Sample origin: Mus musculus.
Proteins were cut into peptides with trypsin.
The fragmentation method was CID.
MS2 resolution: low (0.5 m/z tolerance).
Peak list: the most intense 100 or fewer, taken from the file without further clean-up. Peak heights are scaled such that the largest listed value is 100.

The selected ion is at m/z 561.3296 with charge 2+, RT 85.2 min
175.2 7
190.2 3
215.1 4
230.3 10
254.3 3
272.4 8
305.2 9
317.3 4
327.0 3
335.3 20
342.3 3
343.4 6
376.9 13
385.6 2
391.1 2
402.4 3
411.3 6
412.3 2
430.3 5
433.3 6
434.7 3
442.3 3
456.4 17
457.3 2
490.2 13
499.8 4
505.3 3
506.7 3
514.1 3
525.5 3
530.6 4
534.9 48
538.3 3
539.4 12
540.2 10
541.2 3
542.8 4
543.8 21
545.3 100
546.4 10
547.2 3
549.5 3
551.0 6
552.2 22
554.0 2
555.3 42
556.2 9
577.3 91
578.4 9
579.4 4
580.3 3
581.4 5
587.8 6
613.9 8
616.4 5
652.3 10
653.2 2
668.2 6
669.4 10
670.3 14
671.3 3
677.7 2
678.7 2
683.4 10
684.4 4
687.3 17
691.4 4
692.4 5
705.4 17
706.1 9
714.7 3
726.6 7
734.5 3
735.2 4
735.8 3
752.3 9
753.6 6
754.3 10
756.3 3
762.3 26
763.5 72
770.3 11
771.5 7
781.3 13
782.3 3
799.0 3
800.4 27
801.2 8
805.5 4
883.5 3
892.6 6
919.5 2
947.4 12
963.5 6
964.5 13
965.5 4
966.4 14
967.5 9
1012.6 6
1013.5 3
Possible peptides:
1. (tmt)-SIDAALFR (firm)
Modifications: a TMT 6/10/11-plex tag on the N-terminus; Calculated mass: 1120.6443 Da; Mass error: +0.3 ppm; Share of listed intensity explained: 32%; Precursor neutral mass: 1120.645 Da
Ion assignments: 545.3 -> b3 | 577.3 -> y5 | 800.4 -> b6 | 552.2 -> precursor-H2O 2+ | 687.3 -> b5 | 947.4 -> b7 | 669.4 -> b5-H2O | 546.4 -> b3 isotope | 578.4 -> y5 isotope | 801.2 -> b6 isotope | 175.2 -> y1 | 692.4 -> y6 | 430.3 -> b2 | 805.5 -> y7